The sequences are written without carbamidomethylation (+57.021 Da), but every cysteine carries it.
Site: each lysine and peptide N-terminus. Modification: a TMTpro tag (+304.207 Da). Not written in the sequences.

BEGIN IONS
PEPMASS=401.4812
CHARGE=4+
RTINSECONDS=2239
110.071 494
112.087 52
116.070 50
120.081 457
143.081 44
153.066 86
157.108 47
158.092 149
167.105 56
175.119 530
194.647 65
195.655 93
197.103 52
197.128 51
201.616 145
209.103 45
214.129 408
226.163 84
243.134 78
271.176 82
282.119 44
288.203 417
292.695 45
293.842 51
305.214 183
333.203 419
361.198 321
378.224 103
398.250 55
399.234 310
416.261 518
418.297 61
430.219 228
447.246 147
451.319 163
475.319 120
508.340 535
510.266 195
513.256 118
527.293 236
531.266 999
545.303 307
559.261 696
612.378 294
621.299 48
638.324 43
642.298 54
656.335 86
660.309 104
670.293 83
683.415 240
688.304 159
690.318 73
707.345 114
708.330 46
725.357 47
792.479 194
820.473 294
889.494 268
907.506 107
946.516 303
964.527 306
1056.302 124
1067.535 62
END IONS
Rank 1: IGHAHSGMGK
Certainty: 98%
Other possibilities: n/a
Modified residues: only the fixed ones | Molecular formula: C57[13C]14H117N17[15N]4O18S | Calculated mass: 1601.8957 Da | Precursor error: -0.0 ppm | Share of listed intensity explained: 33% | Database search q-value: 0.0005 | Protein: Synapsin-2 (Syn2, Q63537) | Location: 271-280 | Measured neutral mass: 1601.896 Da | Residues the ladder does not order: none
Identified fragments: {"y1": 451.32, "y1 2+": 226.16, "y2": 508.34, "b1": 418.30, "b2": 475.32, "b3": 612.38, "b4": 683.42, "b5": 820.47, "b6": 907.51, "b7": 964.53, "b4-H2O 2+": 333.20, "b6-H2O": 889.49, "b7-H2O": 946.52, "a5": 792.48, "internal HSG": 282.12, "immonium H": 110.07, "tag ion": 305.21}

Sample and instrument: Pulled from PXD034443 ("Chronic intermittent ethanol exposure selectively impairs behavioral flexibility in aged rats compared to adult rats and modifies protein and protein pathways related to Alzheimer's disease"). Sample organism: Rattus norvegicus. Sample details: material: hippocampus; time: aged (70 weeks old at start); extract: phosphopeptide enrichment; tmt mix: ethanol gavage and water gavage rats; fraction: 11. Peptides were produced with trypsin as the protease. The instrument in this experiment was Q Exactive HF.